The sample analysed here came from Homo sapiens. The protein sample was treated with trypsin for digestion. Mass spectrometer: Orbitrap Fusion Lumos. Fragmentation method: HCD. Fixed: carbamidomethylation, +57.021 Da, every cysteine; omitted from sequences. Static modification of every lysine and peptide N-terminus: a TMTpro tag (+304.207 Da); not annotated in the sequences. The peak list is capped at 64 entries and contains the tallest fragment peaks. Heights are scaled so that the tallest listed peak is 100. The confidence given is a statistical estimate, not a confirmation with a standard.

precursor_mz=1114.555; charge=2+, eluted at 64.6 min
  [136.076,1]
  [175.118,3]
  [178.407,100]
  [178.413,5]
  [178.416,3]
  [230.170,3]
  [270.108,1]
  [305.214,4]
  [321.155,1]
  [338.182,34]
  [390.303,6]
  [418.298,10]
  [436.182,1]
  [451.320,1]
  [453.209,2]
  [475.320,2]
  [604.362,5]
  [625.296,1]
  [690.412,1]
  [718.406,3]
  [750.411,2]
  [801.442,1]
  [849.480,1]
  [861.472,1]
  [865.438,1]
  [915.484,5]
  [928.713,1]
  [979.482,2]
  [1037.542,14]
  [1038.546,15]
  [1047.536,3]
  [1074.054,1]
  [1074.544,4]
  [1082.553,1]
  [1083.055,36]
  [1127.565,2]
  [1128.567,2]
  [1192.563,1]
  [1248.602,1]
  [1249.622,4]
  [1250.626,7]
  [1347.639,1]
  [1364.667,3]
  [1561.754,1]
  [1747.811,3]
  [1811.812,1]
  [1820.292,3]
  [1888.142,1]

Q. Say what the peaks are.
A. 175.118 (y1 +R); 338.182 (y2 +Y); 453.209 (y3 +D); 750.411 (y6 +ALL); 849.480 (y7 +V); 1037.542 (y9 +GM); 1249.622 (y11 +PD); 418.298 (b1 +I); 475.320 (b2 +G); 604.362 (b3 +E); 718.406 (b4 +N); 865.438 (b5 +M[Oxidation]); 979.482 (b6 +N); 321.155 (y2-NH3); 436.182 (y3-NH3); 801.442 (b5-CH4SO); 915.484 (b6-CH4SO); 1127.565 (b8-CH4SO); 390.303 (a1); 690.412 (a4); 1082.553 (prec-CH4SO^2); 270.108 (int. PDG); 136.076 (Y immonium); 305.214 (cleaved tag); 1038.546 (y9 M+1); 1128.567 (b8-CH4SO M+1)

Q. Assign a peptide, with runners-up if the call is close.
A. IGENM[Oxidation]NPDGMVALLDYR
Estimated probability: 99%

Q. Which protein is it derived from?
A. Translationally-controlled tumor protein (TPT1, P13693), residues 136 to 152.